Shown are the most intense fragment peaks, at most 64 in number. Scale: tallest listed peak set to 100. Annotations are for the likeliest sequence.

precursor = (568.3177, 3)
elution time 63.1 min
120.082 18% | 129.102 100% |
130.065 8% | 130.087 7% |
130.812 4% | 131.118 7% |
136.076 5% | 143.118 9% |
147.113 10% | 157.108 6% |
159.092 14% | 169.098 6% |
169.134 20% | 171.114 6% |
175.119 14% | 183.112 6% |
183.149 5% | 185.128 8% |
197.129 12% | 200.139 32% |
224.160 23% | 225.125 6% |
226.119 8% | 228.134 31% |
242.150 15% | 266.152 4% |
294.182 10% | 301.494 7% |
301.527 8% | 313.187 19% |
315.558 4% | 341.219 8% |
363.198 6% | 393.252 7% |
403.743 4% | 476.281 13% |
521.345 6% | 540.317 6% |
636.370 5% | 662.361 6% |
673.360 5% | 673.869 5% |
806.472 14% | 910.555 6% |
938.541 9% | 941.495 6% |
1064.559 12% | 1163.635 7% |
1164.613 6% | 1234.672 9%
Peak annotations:
m/z 147.113: y1
m/z 294.182: y2
m/z 393.252: y3
m/z 197.129: y3++
m/z 521.345: y4
m/z 636.370: y5
m/z 806.472: y7
m/z 403.743: y7++
m/z 1064.559: y9
m/z 1163.635: y10
m/z 1234.672: y11
m/z 228.134: b2
m/z 341.219: b3
m/z 540.317: b5
m/z 130.087: y1-NH3
m/z 673.360: y12-NH3++
m/z 129.102: a1
m/z 200.139: a2
m/z 143.118: int AV-CO
m/z 171.114: int AV
m/z 185.128: int AL
m/z 242.150: int LQ
m/z 313.187: int ALQ
m/z 120.082: immonium F
Sequences that fit:
1) [+57.0215]-VALQAVEEGLDKVFK, probability 0.70
2) other, probability 0.30

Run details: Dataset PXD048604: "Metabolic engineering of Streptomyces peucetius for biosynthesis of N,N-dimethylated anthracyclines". Taxon: Streptomyces peucetius subsp. caesius. Protein digestion was performed with trypsin. Tandem mass spectra were obtained on Q Exactive HF by means of HCD fragmentation.